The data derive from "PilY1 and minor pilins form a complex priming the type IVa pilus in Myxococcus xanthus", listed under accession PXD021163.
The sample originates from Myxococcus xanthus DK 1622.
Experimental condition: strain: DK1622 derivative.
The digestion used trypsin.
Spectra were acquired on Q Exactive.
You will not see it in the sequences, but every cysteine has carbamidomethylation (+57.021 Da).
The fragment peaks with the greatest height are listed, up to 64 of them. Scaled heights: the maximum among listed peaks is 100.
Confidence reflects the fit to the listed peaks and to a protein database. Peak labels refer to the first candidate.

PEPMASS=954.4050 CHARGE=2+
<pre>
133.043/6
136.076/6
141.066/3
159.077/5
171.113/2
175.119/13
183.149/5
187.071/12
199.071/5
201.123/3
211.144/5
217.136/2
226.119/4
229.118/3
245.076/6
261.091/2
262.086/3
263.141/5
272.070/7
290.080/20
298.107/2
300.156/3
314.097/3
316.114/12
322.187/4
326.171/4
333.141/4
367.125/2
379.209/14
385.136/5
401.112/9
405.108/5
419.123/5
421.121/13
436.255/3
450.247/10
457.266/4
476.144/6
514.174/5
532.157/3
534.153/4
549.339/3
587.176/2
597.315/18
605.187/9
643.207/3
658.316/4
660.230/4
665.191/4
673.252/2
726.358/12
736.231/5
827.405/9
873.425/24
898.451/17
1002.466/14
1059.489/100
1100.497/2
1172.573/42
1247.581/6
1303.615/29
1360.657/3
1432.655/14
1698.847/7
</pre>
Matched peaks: y1 at 175.119 | y2 at 322.187 | y3 at 379.209 | y4 at 450.247 | y5 at 597.315 | y6 at 726.358 | y7 at 873.425 | y8 at 1002.466 | y9 at 1059.489 | y10 at 1172.573 | y11 at 1303.615 | y12 at 1432.655 | b2 at 187.071 | b3 at 316.114 | b4 at 476.144 | b5 at 605.187 | b6 at 736.231 | b3-H2O at 298.107 | b5-H2O at 587.176 | a2 at 159.077 | internal-LG at 171.113 | internal-DE at 245.076 | internal-EM at 261.091 | internal-EC-CO at 262.086 | internal-EC-H2O at 272.070 | internal-EC at 290.080 | internal-LGE at 300.156 | internal-ECE-H2O at 401.112 | internal-DEC at 405.108 | internal-ECE at 419.123 | internal-CEM at 421.121 | internal-DECE at 534.153 | immonium C(cam) at 133.043
Possible sequences:
  ADECEMLGEFEFAGFR (near certain)
PTMs: only the fixed ones; Calculated monoisotopic mass: 1906.7866 Da; Share of listed intensity explained: 76%; Cleavages seen: 14 of 15; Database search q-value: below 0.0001; Protein match: Chaperone protein DnaK (MXAN_2747, Q1D8Q9); Observed mass: 1906.795 Da
Further peaks fit a co-eluting peptide: IPPGAILFSADGVGYEFR (2+, m/z 955.00): b2 at 211.144 | b5 at 436.255 | b6 at 549.339 | y7 at 827.405 | y10 at 1100.497 | y12 at 1360.657 | y16 at 1698.847